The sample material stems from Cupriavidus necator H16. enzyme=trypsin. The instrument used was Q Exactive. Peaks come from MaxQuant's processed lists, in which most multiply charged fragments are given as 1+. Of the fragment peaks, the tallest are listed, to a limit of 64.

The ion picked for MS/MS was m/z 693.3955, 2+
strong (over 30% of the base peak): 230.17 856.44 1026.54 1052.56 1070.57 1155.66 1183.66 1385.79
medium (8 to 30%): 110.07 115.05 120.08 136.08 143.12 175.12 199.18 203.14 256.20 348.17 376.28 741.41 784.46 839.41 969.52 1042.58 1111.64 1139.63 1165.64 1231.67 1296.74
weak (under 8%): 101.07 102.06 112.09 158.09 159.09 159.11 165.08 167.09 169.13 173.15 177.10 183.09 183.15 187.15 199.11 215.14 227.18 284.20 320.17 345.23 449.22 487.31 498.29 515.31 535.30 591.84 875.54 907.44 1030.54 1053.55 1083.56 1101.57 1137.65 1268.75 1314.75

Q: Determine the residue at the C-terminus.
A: Alanine, i.e. A.

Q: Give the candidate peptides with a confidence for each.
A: [+229.1629]-ERPEDITLLA, probability 0.98

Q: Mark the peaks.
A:
m/z 102.06: immonium E
m/z 112.09: immonium R-NH3
m/z 187.15: int(IT-CO)
m/z 199.18: int(LL-CO)
m/z 203.14: y2
m/z 215.14: int(IT)
m/z 227.18: int(LL)
m/z 230.17: tag ion
m/z 498.29: b2-NH3
m/z 515.31: b2
m/z 741.41: b4
m/z 839.41: b5-NH3
m/z 856.44: b5
m/z 969.52: b6
m/z 1042.58: a7
m/z 1052.56: b7-H2O
m/z 1053.55: b7-NH3
m/z 1070.57: b7
m/z 1155.66: a8
m/z 1165.64: b8-H2O
m/z 1183.66: b8
m/z 1268.75: a9
m/z 1296.74: b9
m/z 1385.79: parent

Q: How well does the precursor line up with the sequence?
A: Error in ppm: 0.0 (calculated m/z 693.3955).

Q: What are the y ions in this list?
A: y2.